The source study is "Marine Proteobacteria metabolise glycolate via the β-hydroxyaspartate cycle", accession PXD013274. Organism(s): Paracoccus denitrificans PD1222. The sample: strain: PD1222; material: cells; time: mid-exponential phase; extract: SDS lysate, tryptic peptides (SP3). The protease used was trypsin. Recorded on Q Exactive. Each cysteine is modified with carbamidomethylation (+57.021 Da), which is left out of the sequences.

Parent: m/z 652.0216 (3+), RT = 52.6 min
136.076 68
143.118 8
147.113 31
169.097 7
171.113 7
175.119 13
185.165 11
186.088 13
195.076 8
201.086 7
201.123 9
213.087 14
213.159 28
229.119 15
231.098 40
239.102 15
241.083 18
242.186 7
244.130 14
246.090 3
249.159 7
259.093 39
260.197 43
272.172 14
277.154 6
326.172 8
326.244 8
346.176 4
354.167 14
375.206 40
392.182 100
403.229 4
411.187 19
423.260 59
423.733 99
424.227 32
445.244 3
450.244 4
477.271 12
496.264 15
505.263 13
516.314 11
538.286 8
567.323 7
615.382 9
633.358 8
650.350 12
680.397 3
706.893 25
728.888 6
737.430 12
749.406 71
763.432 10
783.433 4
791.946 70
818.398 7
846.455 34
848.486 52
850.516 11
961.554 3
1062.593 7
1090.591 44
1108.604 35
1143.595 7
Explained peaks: 175.119 -> y1, 272.172 -> y2, 496.264 -> y4, 749.406 -> y7, 375.206 -> y7++, 846.455 -> y8, 423.733 -> y8++, 1143.595 -> y11, 650.350 -> y12++, 706.893 -> y13++, 763.432 -> y14++, 791.946 -> y15++, 848.486 -> y16++, 259.093 -> b2, 1108.604 -> b10, 783.433 -> y15-NH3++, 241.083 -> b2-H2O, 354.167 -> b3-H2O, 411.187 -> b4-H2O, 961.554 -> b9-H2O, 1090.591 -> b10-H2O, 231.098 -> a2, 143.118 -> internal LG-CO, 169.097 -> internal PA, 171.113 -> internal LG, 201.086 -> internal AE, 244.130 -> internal GVS
ID: EELGLLRPAEPPGVSHPR - 0.99
Formula: C86H140N26O26; Calculated monoisotopic mass: 1953.0432 Da; Precursor error: -0.1 ppm; Matched intensity: 54%; Cleavages seen: 11 of 17; Precursor neutral mass: 1953.043 Da; Order taken from the database: P8-E10, P12-V14, S15-H16